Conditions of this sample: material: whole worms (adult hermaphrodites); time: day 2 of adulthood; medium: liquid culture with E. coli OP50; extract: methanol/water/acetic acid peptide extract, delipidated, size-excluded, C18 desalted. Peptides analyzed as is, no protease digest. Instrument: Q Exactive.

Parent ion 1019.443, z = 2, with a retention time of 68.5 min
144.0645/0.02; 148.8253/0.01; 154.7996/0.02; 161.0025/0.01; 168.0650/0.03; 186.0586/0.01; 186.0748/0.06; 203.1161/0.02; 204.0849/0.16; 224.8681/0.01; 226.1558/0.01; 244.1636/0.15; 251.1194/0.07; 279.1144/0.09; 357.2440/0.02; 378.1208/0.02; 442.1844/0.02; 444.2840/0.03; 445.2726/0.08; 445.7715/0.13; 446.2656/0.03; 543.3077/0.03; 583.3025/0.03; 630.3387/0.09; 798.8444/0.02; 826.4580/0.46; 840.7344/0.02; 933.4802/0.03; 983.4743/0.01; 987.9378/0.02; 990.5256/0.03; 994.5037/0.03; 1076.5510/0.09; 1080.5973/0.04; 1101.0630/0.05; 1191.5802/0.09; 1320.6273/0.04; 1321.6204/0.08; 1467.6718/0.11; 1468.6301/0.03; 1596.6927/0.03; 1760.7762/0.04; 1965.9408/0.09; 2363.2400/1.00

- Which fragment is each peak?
  y2+ +PK = 244.1636, y3+ +L = 357.2440, y5+ +GE = 543.3077, y6+ +S = 630.3387, y8+ +PV = 826.4580, y10+ +SY = 1076.5510, y11+ +D = 1191.5802, y12+ +E = 1320.6273, y13+ +M(ox) = 1467.6718, y14+ +E = 1596.6927, y14++ = 798.8444, b2+ +FM = 279.1144, a2+ = 251.1194, int(PVSGEL) = 583.3025

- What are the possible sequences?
  FMYEM(ox)EDSYPVSGELPK (99%)

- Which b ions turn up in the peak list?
  b2.